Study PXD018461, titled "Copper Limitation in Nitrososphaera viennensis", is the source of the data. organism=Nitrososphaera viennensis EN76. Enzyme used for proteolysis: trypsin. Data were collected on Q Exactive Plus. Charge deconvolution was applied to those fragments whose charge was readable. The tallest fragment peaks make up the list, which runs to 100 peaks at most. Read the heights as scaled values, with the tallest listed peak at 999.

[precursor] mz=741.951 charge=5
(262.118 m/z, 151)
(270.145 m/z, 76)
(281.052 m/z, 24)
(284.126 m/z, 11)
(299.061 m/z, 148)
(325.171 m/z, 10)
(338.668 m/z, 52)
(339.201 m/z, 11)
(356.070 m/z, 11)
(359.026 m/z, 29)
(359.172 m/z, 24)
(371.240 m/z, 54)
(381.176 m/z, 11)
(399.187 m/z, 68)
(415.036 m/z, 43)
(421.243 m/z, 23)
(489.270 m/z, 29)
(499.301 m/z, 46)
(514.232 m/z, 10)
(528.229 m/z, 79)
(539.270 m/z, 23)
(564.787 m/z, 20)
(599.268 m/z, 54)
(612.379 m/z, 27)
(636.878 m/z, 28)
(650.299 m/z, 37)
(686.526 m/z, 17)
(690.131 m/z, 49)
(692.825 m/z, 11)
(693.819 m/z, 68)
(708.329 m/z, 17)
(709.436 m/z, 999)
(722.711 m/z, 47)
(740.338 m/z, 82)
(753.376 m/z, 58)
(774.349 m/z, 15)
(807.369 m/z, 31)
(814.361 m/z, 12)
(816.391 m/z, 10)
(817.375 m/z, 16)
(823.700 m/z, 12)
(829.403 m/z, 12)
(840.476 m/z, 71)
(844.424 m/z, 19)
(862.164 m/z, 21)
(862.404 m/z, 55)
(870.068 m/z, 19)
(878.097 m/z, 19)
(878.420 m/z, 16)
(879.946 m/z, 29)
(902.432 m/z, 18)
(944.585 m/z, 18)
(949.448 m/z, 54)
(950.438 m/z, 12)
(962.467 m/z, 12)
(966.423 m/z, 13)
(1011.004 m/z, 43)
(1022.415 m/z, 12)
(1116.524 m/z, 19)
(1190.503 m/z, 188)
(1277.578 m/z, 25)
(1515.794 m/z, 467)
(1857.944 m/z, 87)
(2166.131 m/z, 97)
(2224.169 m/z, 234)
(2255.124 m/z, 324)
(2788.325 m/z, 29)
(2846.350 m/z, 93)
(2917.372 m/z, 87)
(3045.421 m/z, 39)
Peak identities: 371.240 (y3 +PVR) | 499.301 (y4 +Q) | 612.379 (y5 +L) | 709.436 (y6 +P) | 840.476 (y7 +M) | 489.270 (y8++ +H) | 1515.794 (y13) | 844.424 (y15++ +GN[Deamidated]) | 879.946 (y16++ +A) | 1857.944 (y17 +V) | 1011.004 (y18++ +Y) | 2255.124 (y20 +PH) | 2846.350 (y26) | 949.448 (y26+++) | 2917.372 (y27 +A) | 1116.524 (y31+++) | 262.118 (b2 +NF) | 359.172 (b3 +P) | 514.232 (b5-NH3) | 270.145 (int PAT) | 339.201 (int PLQ) | 399.187 (int PATE) | 528.229 (int PATEE) | 599.268 (int PATEEA)
Top hit: NFPATEEAGSAFNDPHYVAGN[Deamidated]TRGSHHMPLQPVR
Posterior probability: 90%
Close rivals: -
Elemental formula: C161H237N49O51S
Share of listed intensity explained: 62%
Protein: Fructose-1,6-bisphosphate aldolase/phosphatase (fbp, A0A060HR72)
Residues: 242-275
Order not shown by the fragments: N1-F2, A4-E7, G9-D14, P15-H16, G20-N21, T22-H26, P32-R34